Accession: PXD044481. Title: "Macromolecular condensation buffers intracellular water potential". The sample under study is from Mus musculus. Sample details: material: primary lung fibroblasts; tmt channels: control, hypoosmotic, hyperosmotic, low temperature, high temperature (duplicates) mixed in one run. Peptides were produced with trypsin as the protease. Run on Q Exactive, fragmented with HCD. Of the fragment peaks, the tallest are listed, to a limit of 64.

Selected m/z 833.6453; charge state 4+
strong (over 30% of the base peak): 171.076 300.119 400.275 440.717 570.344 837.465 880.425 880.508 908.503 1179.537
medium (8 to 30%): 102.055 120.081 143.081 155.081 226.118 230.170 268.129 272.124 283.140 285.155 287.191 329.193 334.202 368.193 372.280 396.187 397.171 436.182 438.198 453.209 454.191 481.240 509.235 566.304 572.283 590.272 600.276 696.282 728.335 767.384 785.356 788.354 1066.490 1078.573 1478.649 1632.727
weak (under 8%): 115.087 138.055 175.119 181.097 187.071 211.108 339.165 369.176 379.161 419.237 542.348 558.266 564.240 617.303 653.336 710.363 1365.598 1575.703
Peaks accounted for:
ion	m/z
imm(E)	102.06
imm(F)	120.08
y1	175.12
intact tag	230.17
internal-P[Oxidation]GP	268.13
internal-QGP	283.14
b1	287.19
internal-P[Oxidation]GE	300.12
y3	329.19
internal-PP[Oxidation]GA	339.17
a2	372.28
internal-QGPP[Oxidation]	396.19
internal-PP[Oxidation]GE	397.17
b2	400.28
internal-P[Oxidation]GPP[Oxidation]G	438.20
internal-P[Oxidation]GEPG	454.19
internal-P[Oxidation]GPP[Oxidation]GA	509.24
a4	542.35
y6-CH4SO	566.30
b4	570.34
y7-CH4SO	653.34
b7	837.47
y10-CH4SO	880.43
a8	880.51
b8	908.50
y12-CH4SO	1066.49
b10	1078.57
Suggested sequence: [TMT6plex]-GLP[Oxidation]GPP[Oxidation]GAP[Oxidation]GP[Oxidation]QGFQGPP[Oxidation]GEPGEP[Oxidation]GGSGPM[Oxidation]GPR (long shot) / [TMT6plex]-GLP[Oxidation]GPP[Oxidation]GAP[Oxidation]GPQGFQGP[Oxidation]P[Oxidation]GEPGEP[Oxidation]GGSGPM[Oxidation]GPR (long shot) / [TMT6plex]-GLP[Oxidation]GPP[Oxidation]GAP[Oxidation]GP[Oxidation]QGFQGPP[Oxidation]GEP[Oxidation]GEPGGSGPM[Oxidation]GPR (long shot) / [TMT6plex]-GLP[Oxidation]GPP[Oxidation]GAP[Oxidation]GPQGFQGP[Oxidation]P[Oxidation]GEP[Oxidation]GEPGGSGPM[Oxidation]GPR (long shot)